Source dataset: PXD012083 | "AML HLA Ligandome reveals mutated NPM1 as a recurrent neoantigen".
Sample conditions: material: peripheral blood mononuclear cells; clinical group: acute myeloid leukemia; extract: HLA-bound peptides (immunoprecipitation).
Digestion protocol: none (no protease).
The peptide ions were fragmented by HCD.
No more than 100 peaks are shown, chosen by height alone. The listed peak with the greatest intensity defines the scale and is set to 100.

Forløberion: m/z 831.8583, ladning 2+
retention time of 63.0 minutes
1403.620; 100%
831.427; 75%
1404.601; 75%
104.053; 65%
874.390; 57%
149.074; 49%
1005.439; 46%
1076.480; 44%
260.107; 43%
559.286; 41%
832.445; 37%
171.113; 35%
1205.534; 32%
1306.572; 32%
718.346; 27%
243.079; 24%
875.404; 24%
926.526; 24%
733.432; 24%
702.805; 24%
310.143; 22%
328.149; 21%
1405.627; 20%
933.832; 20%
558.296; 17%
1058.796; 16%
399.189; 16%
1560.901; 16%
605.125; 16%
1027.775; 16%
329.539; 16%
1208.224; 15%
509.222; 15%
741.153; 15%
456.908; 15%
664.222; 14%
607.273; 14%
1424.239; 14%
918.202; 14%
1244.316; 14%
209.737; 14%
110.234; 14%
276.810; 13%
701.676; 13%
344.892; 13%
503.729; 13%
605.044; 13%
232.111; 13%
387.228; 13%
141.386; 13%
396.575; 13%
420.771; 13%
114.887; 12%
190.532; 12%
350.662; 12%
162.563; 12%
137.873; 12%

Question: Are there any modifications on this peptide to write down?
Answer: Nope.

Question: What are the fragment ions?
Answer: 559.29 -> y5, 874.39 -> y8, 1005.44 -> y9, 1076.48 -> y10, 1205.53 -> y11, 1306.57 -> y12, 1403.62 -> y13, 260.11 -> b2, 243.08 -> b2-NH3, 232.11 -> a2, 399.19 -> internal-PTEA, 104.05 -> immonium M

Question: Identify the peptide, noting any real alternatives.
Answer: MQPTEAMGEEPSRAE [99%]

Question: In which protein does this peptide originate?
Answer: Intercellular adhesion molecule 3 (ICAM3, P32942), residues 533 to 547.

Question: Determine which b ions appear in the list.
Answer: b2.

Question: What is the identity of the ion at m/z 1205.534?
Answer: That peak, m/z 1205.534, is y11: the last 11 residues (EAMGEEPSRAE), charge 1+.

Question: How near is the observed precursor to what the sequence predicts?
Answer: m/z (calc) = 831.8585; error = -0.3 ppm.